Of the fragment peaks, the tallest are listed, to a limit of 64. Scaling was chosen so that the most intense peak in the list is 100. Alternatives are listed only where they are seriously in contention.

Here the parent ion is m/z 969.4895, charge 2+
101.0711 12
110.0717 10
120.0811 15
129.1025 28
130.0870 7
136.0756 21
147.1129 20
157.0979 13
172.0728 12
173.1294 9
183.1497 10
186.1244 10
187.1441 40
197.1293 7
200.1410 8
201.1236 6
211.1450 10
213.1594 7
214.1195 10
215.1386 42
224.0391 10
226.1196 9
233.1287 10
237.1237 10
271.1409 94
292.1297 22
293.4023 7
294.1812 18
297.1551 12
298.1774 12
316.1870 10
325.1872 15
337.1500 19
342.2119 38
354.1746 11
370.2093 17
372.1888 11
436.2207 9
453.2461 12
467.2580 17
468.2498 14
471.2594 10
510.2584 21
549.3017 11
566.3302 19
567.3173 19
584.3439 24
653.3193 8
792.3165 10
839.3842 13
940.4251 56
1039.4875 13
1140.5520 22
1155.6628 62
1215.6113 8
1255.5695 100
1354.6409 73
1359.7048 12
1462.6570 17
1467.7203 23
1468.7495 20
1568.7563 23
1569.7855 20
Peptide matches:
1. VGNVTLVDTVTGEE(+14.02)SEFK | moderate
2. VGNVTLVDTVTGE(+14.02)ESEFK | very weak
Positional isomers that this scan does not fully resolve.
Species: Bacillus subtilis
Annotated peaks for the leading candidate:
  147.1129 y1
  294.1812 y2
  510.2584 y4
  653.3193 y5
  839.3842 y7
  940.4251 y8
  1039.4875 y9
  1140.5520 y10
  1255.5695 y11
  1354.6409 y12
  1467.7203 y13
  1568.7563 y14
  157.0979 b2
  271.1409 b3
  370.2093 b4
  471.2594 b5
  584.3439 b6
  130.0870 y1-NH3
  453.2461 b5-H2O
  566.3302 b6-H2O
  567.3173 b6-NH3
  129.1025 a2
  342.2119 a4
  172.0728 internal GN
  173.1294 internal VT-CO
  186.1244 internal NV-CO
  187.1441 internal TL-CO
  197.1293 internal TL-H2O
  201.1236 internal VT
  213.1594 internal LV
  214.1195 internal NV
  215.1386 internal TL
  372.1888 internal GNVT
  120.0811 immonium F

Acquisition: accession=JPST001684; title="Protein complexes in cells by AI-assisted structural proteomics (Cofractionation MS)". The sample was taken from Bacillus subtilis subsp. subtilis str. 168. Experimental condition: strain: 168. Enzyme: trypsin. Spectra from Q Exactive.